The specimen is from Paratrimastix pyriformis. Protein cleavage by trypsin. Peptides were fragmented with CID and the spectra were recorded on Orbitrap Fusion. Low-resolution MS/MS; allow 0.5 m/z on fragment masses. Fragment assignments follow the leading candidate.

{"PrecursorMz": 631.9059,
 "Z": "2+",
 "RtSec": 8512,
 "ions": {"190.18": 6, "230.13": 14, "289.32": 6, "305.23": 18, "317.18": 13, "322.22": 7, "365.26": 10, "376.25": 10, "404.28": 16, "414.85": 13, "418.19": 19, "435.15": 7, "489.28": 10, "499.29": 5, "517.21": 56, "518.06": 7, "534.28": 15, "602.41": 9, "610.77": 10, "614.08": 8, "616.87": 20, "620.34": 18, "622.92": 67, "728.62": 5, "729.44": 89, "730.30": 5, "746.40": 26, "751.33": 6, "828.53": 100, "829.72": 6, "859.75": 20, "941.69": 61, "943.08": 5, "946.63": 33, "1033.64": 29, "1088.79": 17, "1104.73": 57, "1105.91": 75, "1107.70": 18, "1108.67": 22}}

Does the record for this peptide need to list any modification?
Yes, specifically a TMT 6/10/11-plex tag on the N-terminus.

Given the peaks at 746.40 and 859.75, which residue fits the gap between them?
The peaks are 113.35 apart, matching leucine or isoleucine (L/I) with residue mass 113.08.

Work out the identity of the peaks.
322.22 y2, 435.15 y3, 534.28 y4, 746.40 y6, 859.75 y7, 946.63 y8, 317.18 b1, 404.28 b2, 517.21 b3, 729.44 b5, 828.53 b6, 941.69 b7, 1088.79 b8, 305.23 y2-NH3, 418.19 y3-NH3, 728.62 y6-H2O, 499.29 b3-H2O, 289.32 a1, 376.25 a2, 489.28 a3, 602.41 a4, 622.92 parent-H2O^2+, 518.06 b3 13C, 730.30 b5 13C, 829.72 b6 13C

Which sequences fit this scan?
1. [TMT6plex]-SSLLVVLFR, firm

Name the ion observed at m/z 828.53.
The ion b6 gives the peak at m/z 828.53; it corresponds to the first 6 residues (SSLLVV), charge 1+.

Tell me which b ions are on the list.
b1, b2, b3, b5, b6, b7 and b8.

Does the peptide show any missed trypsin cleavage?
Zero.